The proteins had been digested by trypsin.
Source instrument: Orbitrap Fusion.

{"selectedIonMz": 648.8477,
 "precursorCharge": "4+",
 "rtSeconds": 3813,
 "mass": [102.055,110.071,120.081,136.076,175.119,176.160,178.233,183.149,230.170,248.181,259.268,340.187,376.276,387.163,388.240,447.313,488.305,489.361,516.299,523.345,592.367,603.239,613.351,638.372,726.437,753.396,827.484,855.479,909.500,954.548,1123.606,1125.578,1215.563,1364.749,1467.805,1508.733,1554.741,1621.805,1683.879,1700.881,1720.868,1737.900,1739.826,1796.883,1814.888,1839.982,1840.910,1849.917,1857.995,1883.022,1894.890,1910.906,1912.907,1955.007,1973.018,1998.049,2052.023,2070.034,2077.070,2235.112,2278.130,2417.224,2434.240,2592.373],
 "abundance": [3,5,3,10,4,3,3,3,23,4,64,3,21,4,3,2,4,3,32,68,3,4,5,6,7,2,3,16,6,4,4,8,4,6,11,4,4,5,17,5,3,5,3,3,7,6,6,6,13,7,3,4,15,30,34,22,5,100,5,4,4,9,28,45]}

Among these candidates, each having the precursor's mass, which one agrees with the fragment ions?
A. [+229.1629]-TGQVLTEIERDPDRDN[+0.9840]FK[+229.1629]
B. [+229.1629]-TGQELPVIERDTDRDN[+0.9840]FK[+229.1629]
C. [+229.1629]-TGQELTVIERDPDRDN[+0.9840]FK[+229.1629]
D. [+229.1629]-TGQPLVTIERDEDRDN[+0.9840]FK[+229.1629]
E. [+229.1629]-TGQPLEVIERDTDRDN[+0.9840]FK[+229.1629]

Best fit: E
Matched fragment ions of the b and y series: 12 for A, 17 for B, 12 for C, 14 for D and 19 for E.

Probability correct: 0.99
Fragment annotation: E immonium 102.06; F immonium 120.08; whole tag 230.17; PLE internal 340.19; y1 376.28; DRD internal 387.16; b2 388.24; a3 488.31; b3 516.30; y2 523.35; b4 613.35; y3 638.37; b5 726.44; y4 753.40; a6 827.48; b6 855.48; y5 909.50; b7 954.55; y7 1125.58; b11 1467.81; y10-NH3 1508.73; y11-NH3 1621.81; b13 1683.88; y12-NH3 1720.87; y12 1737.90; b14 1839.98; y13-NH3 1849.92; b15 1955.01; b16-H2O 2052.02; b16 2070.03; y15 2077.07; precursor 2592.37